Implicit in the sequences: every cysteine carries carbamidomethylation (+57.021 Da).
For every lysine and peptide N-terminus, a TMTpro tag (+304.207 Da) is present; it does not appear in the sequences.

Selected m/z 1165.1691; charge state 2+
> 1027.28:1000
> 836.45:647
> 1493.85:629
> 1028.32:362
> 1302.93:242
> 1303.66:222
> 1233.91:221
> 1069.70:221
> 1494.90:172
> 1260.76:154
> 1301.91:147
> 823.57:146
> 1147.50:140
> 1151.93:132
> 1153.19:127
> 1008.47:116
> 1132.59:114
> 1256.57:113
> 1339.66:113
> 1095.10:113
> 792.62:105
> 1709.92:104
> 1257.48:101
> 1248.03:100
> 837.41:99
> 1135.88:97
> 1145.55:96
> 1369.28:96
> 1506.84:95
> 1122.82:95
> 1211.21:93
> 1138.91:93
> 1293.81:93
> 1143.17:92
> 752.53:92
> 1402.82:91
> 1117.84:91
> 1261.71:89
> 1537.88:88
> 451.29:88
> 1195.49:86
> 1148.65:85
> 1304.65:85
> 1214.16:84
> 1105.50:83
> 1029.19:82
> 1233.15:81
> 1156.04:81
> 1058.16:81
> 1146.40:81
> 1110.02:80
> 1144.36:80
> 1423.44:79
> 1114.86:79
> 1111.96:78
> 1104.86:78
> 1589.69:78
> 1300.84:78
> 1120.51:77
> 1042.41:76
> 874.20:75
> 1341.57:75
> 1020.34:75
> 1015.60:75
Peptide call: AMITDPEVVFVASLTK
Posterior probability: 0.90
Modifications: only the fixed ones
Molecular formula: C94[13C]14H179N19[15N]4O30S
Calculated mass: 2328.3260 Da
Precursor mass error: -1.0 ppm
Bonds covered: 6 of 15
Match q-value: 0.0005
Fragment annotation: 451.29 [y1], 752.53 [y4], 823.57 [y5], 1069.70 [y7], 1493.85 [y11], 1709.92 [y13], 836.45 [b5], 1260.76 [b9], 1506.84 [b11], 1156.04 [precursor-H2O^2], 837.41 [b5 M+1], 1261.71 [b9 M+1], 1494.90 [y11 M+1]

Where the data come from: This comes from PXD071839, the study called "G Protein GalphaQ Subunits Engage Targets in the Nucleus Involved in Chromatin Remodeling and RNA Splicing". The origin of the sample is Homo sapiens. Experimental condition: strain: HEK293A; material: cells; extract: streptavidin pulldown of biotinylated proteins; multiplexed conditions: Galphaq(Q209L)-TurboID, Galphaq(wild type)-TurboID, TurboID-CaaX control. The digestion used trypsin. Instrument = Orbitrap Fusion; fragmentation = CID. Fragment masses are of low resolution, good to about 0.5 m/z.